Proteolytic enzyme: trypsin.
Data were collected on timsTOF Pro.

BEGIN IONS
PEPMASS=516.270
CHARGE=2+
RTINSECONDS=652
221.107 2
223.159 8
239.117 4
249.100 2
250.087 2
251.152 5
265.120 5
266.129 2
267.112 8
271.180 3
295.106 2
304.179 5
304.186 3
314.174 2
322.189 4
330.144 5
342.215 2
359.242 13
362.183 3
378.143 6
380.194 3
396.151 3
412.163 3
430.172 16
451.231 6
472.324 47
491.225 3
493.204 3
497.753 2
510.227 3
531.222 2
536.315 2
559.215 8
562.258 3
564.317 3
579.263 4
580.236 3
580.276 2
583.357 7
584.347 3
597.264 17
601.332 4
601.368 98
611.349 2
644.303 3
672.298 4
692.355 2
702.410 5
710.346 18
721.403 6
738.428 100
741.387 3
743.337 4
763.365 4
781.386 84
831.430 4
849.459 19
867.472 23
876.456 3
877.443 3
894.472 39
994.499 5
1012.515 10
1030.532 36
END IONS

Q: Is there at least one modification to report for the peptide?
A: No modifications to list.

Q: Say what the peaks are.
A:
- 510.227: y4
- 597.264: y5 +S
- 710.346: y6 +I
- 781.386: y7 +A
- 894.472: y8 +L
- 251.152: b2 +HL
- 322.189: b3 +A
- 330.144: y3-NH3
- 493.204: y4-NH3
- 580.236: y5-NH3
- 763.365: y7-H2O
- 876.456: y8-H2O
- 877.443: y8-NH3
- 304.179: b3-H2O
- 223.159: a2

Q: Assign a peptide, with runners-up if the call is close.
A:
1. HLAISYGDR	95%
Looks chimeric with: YEHELALR, 2+, precursor 515.77. Ions: y3 359.242, b3 430.172, y4 472.324, b4 559.215, y5 601.368, b5 672.298, y6 738.428, b6 743.337, y7 867.472